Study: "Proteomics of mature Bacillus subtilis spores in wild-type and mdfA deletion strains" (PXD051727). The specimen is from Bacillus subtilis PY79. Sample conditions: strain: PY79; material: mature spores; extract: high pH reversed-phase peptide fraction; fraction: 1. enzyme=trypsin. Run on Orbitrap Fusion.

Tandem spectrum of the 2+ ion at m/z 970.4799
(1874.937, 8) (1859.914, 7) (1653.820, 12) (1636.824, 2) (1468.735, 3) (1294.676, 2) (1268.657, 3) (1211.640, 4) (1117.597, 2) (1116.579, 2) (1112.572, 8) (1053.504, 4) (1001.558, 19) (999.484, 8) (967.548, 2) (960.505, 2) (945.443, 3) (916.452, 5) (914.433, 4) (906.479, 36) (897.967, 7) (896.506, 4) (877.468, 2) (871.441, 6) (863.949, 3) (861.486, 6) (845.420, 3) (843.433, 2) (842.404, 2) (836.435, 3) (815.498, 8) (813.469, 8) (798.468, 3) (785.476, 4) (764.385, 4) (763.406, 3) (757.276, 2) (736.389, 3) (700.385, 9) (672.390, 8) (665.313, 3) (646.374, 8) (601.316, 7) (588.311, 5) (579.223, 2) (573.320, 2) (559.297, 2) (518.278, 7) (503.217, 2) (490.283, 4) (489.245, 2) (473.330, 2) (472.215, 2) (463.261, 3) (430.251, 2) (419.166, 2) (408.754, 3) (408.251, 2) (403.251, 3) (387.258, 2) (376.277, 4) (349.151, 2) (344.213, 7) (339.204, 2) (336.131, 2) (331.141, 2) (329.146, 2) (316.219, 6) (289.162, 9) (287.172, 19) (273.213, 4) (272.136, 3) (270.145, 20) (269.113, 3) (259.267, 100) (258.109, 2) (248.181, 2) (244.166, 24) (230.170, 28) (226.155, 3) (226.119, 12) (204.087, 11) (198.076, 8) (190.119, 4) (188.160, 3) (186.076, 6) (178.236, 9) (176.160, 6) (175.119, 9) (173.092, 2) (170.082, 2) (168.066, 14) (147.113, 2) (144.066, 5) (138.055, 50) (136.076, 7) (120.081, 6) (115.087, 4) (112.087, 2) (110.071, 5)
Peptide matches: {"(+229.16)-NSSM(+15.99)VLM(+15.99)AQEVAENR": 0.90}
Calculated mass: 1938.9342 Da | Explained intensity: 22% | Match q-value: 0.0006 | Source protein: Phosphate acyltransferase (plsX, P71018) | Residues: 77-91 | Taxon: Bacillus subtilis | Measured neutral mass: 1938.945 Da
Peak annotations:
| m/z | ion |
|---|---|
| 112.087 | imm. R-NH3 |
| 175.119 | y1 |
| 230.170 | intact tag |
| 272.136 | y2-NH3 |
| 289.162 | y2 |
| 316.219 | a1 |
| 344.213 | b1 |
| 403.251 | a2 |
| 472.215 | y4-NH3 |
| 489.245 | y4 |
| 490.283 | a3 |
| 518.278 | b3 |
| 588.311 | y5 |
| 601.316 | b4-CH4SO |
| 665.313 | b4 |
| 700.385 | b5-CH4SO |
| 736.389 | a5 |
| 764.385 | b5 |
| 813.469 | b6-CH4SO |
| 845.420 | y7 |
| 877.468 | b6 |
| 916.452 | y8 |
| 960.505 | b7-CH4SO |
| 999.484 | y9-CH4SO |
| 1112.572 | y10-CH4SO |
| 1211.640 | y11-CH4SO |